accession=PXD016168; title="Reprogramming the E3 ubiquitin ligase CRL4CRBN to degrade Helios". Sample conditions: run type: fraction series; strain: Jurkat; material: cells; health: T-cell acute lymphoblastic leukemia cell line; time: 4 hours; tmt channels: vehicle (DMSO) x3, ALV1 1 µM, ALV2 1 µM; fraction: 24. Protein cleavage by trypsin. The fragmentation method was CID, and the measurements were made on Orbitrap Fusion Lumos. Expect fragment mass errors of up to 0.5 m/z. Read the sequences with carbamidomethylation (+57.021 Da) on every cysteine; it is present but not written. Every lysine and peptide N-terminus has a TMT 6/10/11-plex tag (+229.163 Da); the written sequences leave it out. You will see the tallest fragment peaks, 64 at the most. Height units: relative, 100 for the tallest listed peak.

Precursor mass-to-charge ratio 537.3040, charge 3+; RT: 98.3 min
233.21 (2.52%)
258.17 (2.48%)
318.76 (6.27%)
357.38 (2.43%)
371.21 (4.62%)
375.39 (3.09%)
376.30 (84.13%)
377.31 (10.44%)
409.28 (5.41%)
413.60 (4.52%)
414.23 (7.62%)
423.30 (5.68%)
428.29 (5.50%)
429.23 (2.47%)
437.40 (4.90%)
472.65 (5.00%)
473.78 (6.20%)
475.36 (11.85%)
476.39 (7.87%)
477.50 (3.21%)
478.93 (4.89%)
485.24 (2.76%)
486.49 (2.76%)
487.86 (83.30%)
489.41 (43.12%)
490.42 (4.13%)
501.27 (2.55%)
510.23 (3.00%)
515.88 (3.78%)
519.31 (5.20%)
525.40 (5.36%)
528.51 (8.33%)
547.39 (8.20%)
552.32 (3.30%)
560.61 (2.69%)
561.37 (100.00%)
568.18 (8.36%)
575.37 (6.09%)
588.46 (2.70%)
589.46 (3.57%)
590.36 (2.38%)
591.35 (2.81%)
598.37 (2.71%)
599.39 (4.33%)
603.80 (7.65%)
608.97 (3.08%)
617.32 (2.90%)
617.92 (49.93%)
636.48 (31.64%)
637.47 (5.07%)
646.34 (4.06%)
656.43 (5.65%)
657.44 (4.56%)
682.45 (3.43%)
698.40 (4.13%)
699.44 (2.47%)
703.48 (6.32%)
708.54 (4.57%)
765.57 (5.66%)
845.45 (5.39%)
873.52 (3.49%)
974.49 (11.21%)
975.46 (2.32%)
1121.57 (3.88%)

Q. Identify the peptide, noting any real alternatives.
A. HLDSYEFLK
How sure: near certain, 98%
Close rivals: n/a

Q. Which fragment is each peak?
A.
| m/z | ion |
|---|---|
| 376.30 | y1+ |
| 489.41 | y2+ |
| 636.48 | y3+ |
| 765.57 | y4+ |
| 682.45 | b4+ |
| 845.45 | b5+ |
| 423.30 | b5++ |
| 974.49 | b6+ |
| 487.86 | b6++ |
| 1121.57 | b7+ |
| 561.37 | b7++ |
| 617.92 | b8++ |
| 377.31 | y1+ iso1 |
| 490.42 | y2+ iso1 |
| 637.47 | y3+ iso1 |
| 975.46 | b6+ iso1 |

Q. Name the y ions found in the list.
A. y1, y2, y3 and y4.

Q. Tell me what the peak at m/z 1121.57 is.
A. The identity of the m/z 1121.57 peak is b7+: the first 7 residues (HLDSYEF), charge 1+.